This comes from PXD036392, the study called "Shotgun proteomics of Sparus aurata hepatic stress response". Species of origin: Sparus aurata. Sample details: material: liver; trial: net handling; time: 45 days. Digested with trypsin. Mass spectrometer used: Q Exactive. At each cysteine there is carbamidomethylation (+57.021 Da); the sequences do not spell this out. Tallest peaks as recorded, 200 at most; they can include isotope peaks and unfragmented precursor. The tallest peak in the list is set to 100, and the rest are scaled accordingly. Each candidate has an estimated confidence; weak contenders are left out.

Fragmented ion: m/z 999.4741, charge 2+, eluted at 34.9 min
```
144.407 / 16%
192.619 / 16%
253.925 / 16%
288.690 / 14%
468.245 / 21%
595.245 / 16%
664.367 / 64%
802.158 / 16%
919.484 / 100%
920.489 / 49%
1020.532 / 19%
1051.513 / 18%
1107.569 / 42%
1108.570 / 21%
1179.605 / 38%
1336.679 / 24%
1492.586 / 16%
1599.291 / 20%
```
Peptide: STQNSGSSAASTPSAPVTGYK (high, 90%)
Mods: none
Chemical formula: C82H132N24O34
Monoisotopic mass: 1996.9338 Da
Mass error: -0.1 ppm
Share of listed intensity explained: 65%
Backbone bonds with an ion: 6 of 20
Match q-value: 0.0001
Source protein: LIM domain containing preferred translocation partner in lipoma (LPP, A0A671UR65)
Precursor neutral mass: 1996.934 Da
What each peak is: y9 at 919.484; y6 at 664.367; y9 M+1 at 920.489; y11 at 1107.569; y14 at 1336.679; y4 at 468.245; y11 M+1 at 1108.570; y10 at 1020.532